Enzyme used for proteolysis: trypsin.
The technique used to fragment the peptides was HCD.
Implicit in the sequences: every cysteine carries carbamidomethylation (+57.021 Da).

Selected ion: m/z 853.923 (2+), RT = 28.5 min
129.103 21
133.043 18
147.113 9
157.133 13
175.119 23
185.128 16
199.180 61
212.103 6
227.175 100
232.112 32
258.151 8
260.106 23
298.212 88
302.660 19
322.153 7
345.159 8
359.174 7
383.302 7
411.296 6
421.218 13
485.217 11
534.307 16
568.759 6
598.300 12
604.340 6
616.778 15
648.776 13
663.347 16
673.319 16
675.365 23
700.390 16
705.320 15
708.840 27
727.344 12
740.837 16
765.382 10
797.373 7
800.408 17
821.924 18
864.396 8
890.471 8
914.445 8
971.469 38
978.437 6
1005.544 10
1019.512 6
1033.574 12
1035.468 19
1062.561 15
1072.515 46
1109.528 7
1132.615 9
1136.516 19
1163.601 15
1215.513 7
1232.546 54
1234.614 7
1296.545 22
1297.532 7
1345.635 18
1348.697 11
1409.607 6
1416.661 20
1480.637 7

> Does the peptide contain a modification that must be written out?
Yes. Reportable: oxidation on M13.

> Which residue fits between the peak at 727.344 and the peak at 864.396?
gap=137.052; residue=histidine (H); residue mass=137.059

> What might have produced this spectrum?
  ILALCTGNHELYM[Oxidation]R [confident]

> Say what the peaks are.
175.12 = y1; 322.15 = y2; 485.22 = y3; 598.30 = y4; 727.34 = y5; 864.40 = y6; 978.44 = y7; 1035.47 = y8; 1136.52 = y9; 568.76 = y9++; 1296.55 = y10; 648.78 = y10++; 705.32 = y11++; 740.84 = y12++; 797.37 = y13++; 227.18 = b2; 298.21 = b3; 411.30 = b4; 1109.53 = b10; 421.22 = y3-CH4SO; 663.35 = y5-CH4SO; 800.41 = y6-CH4SO; 914.45 = y7-CH4SO; 971.47 = y8-CH4SO; 1072.52 = y9-CH4SO; 1232.55 = y10-CH4SO; 616.78 = y10-CH4SO++; 1345.64 = y11-CH4SO; 673.32 = y11-CH4SO++; 1416.66 = y12-CH4SO; 708.84 = y12-CH4SO++; 765.38 = y13-CH4SO++; 199.18 = a2; 383.30 = a4; 821.92 = precursor-CH4SO++; 157.13 = int(LA-CO); 185.13 = int(LA); 345.16 = int(ALC); 133.04 = immonium C(cam)

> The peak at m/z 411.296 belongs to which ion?
The peak at m/z 411.296 comes from b4, that is, the first 4 residues (ILAL), charge 1+.